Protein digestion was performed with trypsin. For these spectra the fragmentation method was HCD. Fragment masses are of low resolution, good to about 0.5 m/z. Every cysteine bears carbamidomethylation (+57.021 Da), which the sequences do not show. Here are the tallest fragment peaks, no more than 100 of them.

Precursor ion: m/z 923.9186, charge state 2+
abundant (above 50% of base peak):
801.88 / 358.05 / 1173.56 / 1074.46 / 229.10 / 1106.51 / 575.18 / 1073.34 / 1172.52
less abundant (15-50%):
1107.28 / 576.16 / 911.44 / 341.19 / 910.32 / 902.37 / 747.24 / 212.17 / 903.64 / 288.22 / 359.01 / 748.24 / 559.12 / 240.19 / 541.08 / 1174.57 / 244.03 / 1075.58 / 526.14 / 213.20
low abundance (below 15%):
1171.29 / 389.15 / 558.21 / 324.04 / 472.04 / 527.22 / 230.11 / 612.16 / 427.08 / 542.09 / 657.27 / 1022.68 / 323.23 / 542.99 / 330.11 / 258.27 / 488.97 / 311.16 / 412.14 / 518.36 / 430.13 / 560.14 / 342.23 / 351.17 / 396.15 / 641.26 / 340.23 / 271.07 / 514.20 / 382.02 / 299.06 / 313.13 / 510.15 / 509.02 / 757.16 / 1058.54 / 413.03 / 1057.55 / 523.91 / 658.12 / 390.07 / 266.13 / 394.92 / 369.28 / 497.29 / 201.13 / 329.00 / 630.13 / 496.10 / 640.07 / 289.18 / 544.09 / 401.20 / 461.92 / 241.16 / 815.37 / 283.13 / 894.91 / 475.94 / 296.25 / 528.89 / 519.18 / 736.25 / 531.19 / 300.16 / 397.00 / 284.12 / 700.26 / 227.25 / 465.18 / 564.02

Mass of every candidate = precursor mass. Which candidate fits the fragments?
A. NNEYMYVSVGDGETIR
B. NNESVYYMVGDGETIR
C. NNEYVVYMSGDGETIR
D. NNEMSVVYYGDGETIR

Choose D, NNEMSVVYYGDGETIR.

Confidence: 0.99
Peak assignments: y2 at 288.22; y3 at 389.15; y4 at 518.36; y5 at 575.18; y7 at 747.24; y8 at 910.32; y9 at 1073.34; y10 at 1172.52; b2 at 229.10; b3 at 358.05; b4 at 488.97; y2-NH3 at 271.07; b4-NH3 at 472.04; b5-NH3 at 559.12; b6-H2O at 657.27; b7-NH3 at 757.16; a2 at 201.13; a3 at 330.11; y5-NH3 or b5-H2O at 558.21; b3 iso1 at 359.01; b5-NH3 iso1 at 560.14